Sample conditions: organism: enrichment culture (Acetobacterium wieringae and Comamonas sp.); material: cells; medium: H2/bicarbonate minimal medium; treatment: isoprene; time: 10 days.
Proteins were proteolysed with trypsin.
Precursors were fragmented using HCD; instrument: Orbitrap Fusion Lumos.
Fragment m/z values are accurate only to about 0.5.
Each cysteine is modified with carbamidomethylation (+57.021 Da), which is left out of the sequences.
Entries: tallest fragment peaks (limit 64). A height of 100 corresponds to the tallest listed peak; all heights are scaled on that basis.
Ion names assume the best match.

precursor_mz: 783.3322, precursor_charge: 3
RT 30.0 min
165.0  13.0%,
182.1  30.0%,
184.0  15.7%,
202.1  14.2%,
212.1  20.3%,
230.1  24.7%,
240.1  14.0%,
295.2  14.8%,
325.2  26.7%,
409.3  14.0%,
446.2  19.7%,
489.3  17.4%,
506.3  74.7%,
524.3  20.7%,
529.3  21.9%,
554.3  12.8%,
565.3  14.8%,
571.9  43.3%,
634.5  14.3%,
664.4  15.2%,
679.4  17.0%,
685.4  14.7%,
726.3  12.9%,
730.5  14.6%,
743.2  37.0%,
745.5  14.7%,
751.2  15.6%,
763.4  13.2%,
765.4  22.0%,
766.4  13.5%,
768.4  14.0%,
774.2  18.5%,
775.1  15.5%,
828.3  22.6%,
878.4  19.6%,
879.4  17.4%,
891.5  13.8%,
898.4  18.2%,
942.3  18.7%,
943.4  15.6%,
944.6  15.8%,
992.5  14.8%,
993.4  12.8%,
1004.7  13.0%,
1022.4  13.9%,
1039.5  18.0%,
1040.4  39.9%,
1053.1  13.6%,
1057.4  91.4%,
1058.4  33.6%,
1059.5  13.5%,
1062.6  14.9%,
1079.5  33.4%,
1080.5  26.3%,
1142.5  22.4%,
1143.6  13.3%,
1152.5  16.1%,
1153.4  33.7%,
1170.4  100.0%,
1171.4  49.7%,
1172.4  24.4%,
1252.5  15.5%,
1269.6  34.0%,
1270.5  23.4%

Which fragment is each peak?
y1 (182.1), a2 (202.1), b2-H2O (212.1), b2 (230.1), y2 (295.2), y3 (409.3), y4-NH3 (489.3), y4 (506.3), b9^2 (529.3), y5 (634.5), y6 (763.4), y13^2 (768.4), y7 (878.4), b8 (942.3), y8 (992.5), b9-NH3 (1040.4), b9 (1057.4), b9 13C (1058.4), y9 (1079.5), y9 13C (1080.5), b10 (1170.4), b10 13C (1171.4), b11 (1269.6), b11 13C (1270.5)

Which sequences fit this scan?
NDDDTDHEDLVSNDEKPNLY, probability 99%

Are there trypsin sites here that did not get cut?
Count: 0.

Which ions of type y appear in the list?
y1, y2, y3, y4, y5, y6, y7, y8, y9 and y13.

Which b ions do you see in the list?
b2, b8, b9, b10 and b11.

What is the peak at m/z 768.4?
m/z 768.4 is labelled y13^2, which refers to the last 13 residues (EDLVSNDEKPNLY), charge 2+.